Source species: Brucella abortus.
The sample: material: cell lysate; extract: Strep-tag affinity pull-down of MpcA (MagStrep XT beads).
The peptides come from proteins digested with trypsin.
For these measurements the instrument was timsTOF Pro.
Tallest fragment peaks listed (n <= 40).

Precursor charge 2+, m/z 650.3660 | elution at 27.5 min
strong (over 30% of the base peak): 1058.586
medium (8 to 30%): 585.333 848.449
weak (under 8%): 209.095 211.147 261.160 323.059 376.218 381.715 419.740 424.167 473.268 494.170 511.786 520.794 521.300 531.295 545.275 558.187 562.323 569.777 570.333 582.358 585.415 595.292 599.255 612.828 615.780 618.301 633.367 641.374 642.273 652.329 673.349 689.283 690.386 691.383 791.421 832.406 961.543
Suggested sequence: AGLPLGTGATTVNK
Conf.: 0.99
Modifications: none; Elemental formula: C56H98N16O19; Precursor mass error: -1.5 ppm; Explained intensity: 60%; Bonds covered: 8 of 13; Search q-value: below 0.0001; Source protein: Beta-ketothiolase (phbA-2, Q577L1); Protein positions: 76-89; Species: Brucella abortus; Neutral mass: 1298.717 Da; Order taken from the database: A1-L3, T10-V12, N13-K14
Fragment annotation: [(1058.59, "y11"), (848.45, "y9"), (791.42, "y8"), (690.39, "y7"), (521.30, "y11-H2O++ isotope"), (641.37, "prec-H2O++"), (961.54, "y10"), (562.32, "y5"), (261.16, "y2"), (520.79, "y11-H2O++"), (633.37, "y6"), (211.15, "int(LP)"), (673.35, "y7-NH3")]